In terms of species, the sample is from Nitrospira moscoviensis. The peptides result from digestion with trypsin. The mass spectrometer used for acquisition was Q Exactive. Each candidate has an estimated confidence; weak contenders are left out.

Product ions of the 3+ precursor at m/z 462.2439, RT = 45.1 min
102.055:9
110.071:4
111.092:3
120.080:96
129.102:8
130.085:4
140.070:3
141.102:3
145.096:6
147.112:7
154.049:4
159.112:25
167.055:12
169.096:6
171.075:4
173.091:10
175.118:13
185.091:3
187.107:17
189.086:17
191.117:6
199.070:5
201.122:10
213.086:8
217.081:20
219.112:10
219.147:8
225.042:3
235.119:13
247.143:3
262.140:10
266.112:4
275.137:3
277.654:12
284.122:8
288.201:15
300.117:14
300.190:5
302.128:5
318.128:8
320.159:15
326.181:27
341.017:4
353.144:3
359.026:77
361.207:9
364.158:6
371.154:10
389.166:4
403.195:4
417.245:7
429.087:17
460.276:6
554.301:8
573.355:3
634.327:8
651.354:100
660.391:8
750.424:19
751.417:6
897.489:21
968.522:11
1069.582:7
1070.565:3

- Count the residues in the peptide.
  12 amino acid residues.

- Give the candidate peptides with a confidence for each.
  VSETAFVPHELR
Confidence: 99%
Alternatives: n/a

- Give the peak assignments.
  175.118 y1 | 288.201 y2 | 417.245 y3 | 554.301 y4 | 277.654 y4²⁺ | 651.354 y5 | 326.181 y5²⁺ | 750.424 y6 | 897.489 y7 | 968.522 y8 | 1069.582 y9 | 187.107 b2 | 634.327 y5-NH3 | 169.096 b2-H2O | 159.112 a2 | 145.096 int. TA-CO | 173.091 int. TA | 189.086 int. SE-CO | 191.117 int. AF-CO | 199.070 int. SE-H2O | 217.081 int. SE | 219.112 int. AF | 219.147 int. FV-CO | 235.119 int. PH | 247.143 int. FV | 300.117 int. SET-H2O | 318.128 int. SET | 320.159 int. TAF | 364.158 int. PHE | 389.166 int. SETA | 102.055 immonium E | 110.071 immonium H | 120.080 immonium F
Apparently also in the isolation window: GGFSLVVDK [z=2] - 147.112 y1 | 262.140 y2 | 361.207 y3 | 460.276 y4 | 573.355 y5 | 660.391 y6